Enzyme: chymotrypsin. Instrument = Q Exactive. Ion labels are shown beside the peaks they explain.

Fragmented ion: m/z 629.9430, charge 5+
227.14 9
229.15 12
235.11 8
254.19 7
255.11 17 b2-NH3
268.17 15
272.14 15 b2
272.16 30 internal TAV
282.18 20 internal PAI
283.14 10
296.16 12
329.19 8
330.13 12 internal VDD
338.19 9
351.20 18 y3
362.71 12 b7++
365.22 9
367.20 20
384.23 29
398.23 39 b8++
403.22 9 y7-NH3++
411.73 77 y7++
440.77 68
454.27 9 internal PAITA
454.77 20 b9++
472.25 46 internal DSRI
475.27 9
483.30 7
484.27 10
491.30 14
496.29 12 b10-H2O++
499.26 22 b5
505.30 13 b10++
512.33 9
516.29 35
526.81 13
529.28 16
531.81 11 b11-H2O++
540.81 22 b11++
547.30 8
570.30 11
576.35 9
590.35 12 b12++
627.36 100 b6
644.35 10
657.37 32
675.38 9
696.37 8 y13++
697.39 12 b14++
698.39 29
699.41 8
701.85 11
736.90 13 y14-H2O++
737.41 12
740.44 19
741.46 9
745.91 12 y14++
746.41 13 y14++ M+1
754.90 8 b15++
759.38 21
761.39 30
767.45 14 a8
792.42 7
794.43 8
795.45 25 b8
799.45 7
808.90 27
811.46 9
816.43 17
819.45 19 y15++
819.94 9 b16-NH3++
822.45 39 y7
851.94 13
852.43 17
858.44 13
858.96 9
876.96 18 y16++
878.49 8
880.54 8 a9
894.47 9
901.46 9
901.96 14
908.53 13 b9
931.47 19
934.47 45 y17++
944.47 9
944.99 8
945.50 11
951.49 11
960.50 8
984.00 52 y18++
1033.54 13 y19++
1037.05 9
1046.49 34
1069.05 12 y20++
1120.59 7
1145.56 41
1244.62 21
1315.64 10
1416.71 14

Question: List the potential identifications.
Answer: DRLGGKPAITAVVDDFVGRVAADSRIN[Deamidated]GKF
Chance of being right: 95%
Alternatives: none

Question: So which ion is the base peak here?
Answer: At m/z 627.36: b6, corresponding to the first 6 residues (DRLGGK), charge 1+.

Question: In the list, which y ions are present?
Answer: y3, y7, y13, y14, y15, y16, y17, y18, y19 and y20.

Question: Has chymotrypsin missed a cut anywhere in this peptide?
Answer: missed=2; after L3 and F16.